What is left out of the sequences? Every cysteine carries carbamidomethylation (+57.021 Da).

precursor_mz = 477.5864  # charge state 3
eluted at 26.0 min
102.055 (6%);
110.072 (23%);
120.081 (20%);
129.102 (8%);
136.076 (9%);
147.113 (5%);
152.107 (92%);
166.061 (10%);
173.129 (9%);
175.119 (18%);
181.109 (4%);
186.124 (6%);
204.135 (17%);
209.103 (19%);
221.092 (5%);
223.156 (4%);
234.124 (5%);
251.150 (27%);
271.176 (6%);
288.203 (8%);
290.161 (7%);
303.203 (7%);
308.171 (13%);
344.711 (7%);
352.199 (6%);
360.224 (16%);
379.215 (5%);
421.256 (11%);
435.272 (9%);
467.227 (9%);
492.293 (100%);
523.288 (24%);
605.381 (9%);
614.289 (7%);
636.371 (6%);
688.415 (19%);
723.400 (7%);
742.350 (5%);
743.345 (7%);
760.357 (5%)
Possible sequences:
#1 IHTDFEK(+68.03)GFIR	99%
Elemental formula: C67H99N17O18
Theoretical neutral mass: 1429.7354 Da
Backbone bonds with an ion: 9 of 10
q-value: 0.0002
Protein's organism: Escherichia coli
Precursor neutral mass: 1429.737 Da
Order not fixed by the main ion series: I1-H2
Fragment matches: 102.055: imm. E; 110.072: imm. H; 120.081: imm. F; 175.119: y1; 223.156: a2; 251.150: b2; 271.176: y2-17; 288.203: y2; 344.711: y5^2; 352.199: b3; 435.272: y3; 467.227: b4; 492.293: y4; 614.289: b5; 688.415: y5
Probably mixed in: HAVIALTSIYGVGK (3+, m/z 476.94): 147.113: y1; 204.135: y2; 209.103: b2; 303.203: y3; 308.171: b3; 360.224: y4; 421.256: b4; 523.288: y5; 605.381: b6; 636.371: y6; 723.400: y7

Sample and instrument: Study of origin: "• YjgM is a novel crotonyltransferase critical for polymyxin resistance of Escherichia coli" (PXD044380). Organism: Escherichia coli. Experimental condition: material: whole-cell protein; genotype: wild type; extract: crotonyl-lysine peptide enrichment. Enzyme used for proteolysis: trypsin. The spectra come from Q Exactive, and fragmentation was by HCD.